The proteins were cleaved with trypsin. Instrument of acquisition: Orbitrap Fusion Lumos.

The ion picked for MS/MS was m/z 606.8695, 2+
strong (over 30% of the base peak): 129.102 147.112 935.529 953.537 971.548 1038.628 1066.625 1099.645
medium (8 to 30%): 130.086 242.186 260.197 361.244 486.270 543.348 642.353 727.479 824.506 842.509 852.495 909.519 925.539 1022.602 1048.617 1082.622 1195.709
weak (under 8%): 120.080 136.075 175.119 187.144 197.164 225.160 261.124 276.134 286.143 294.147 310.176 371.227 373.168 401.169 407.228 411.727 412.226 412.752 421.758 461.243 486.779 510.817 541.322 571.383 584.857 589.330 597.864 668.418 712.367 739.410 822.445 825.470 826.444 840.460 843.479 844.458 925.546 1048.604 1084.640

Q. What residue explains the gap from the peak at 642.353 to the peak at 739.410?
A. Here the gap is 97.057, a match for proline (P) with its residue mass of 97.053.

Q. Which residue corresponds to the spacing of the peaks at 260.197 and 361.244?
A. Gap 101.047: threonine (T), residue mass 101.048.

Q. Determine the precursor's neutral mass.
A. The expression (m/z − 1.00728) × 2 evaluates to 1211.724 Da.

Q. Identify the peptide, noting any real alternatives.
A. {"IKEDRPITIK": "confident, 99%"}

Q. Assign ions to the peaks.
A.
129.102: y1-H2O
130.086: y1-NH3
147.112: y1
225.160: b2-NH3
242.186: b2
260.197: y2
361.244: y3
371.227: b3
373.168: internal KED
412.752: y7-H2O 2+
421.758: y7 2+
541.322: y9-H2O 2+
571.383: y5
597.864: p-H2O 2+
642.353: b5
727.479: y6
739.410: b6
824.506: y7-H2O
825.470: y7-NH3
842.509: y7
852.495: b7
925.546: a8
935.529: b8-H2O
953.537: b8
971.548: y8
1038.628: a9
1048.617: b9-H2O
1066.625: b9
1082.622: y9-NH3
1099.645: y9

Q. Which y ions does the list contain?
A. y1, y2, y3, y5, y6, y7, y8 and y9.

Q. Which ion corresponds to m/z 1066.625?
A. Peak at m/z 1066.625, assigned b9: the first 9 residues (IKEDRPITI), charge 1+.